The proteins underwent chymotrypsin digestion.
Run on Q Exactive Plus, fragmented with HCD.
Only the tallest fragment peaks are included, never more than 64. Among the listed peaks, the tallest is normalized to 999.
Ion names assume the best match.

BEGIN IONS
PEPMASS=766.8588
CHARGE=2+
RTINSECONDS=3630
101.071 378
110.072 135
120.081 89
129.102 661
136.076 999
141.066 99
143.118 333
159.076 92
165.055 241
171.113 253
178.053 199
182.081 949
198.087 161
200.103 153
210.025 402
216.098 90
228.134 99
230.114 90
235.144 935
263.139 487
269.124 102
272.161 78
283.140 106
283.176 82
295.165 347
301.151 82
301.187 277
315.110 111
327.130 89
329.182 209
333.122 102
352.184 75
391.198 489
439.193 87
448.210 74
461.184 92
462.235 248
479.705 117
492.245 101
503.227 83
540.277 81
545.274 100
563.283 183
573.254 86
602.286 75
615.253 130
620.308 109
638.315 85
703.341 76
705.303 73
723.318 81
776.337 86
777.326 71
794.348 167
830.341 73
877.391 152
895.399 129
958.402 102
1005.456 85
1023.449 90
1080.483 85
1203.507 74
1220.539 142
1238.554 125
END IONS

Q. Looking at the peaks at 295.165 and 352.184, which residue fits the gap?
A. Taking the difference yields 57.019, in agreement with glycine (G), residue mass 57.021.

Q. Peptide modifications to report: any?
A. Yes, this peptide carries carbamidomethylation on C6.

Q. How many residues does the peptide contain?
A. 14 residues long.

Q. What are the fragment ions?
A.
ion	m/z
y1	182.081
y2	295.165
y3	352.184
y6	638.315
b2	263.139
b3	391.198
b4	462.235
b5	563.283
b6	723.318
b7	794.348
b8	895.399
b9	1023.449
b10	1080.483
b12	1238.554
y5-18	492.245
y6-18	620.308
b5-18	545.274
b6-18	705.303
b7-18	776.337
b7-17	777.326
b8-18	877.391
b9-18	1005.456
b12-18	1220.539
a2	235.144
int GT-18	141.066
int GL-28	143.118
int GT	159.076
int GL	171.113
int GTG-18	198.087
int QA	200.103
int GTG	216.098
int VQ	228.134
int TQ	230.114
int TGL	272.161
int QAT-18	283.140
int QAT	301.151
int GTGL	329.182
int ATC(+57.02)	333.122
int QATC(+57.02)	461.184
immonium Q	101.071
immonium Y	136.076

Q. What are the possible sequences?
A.
  YVQATC(+57.02)ATQGTGLY (0.99)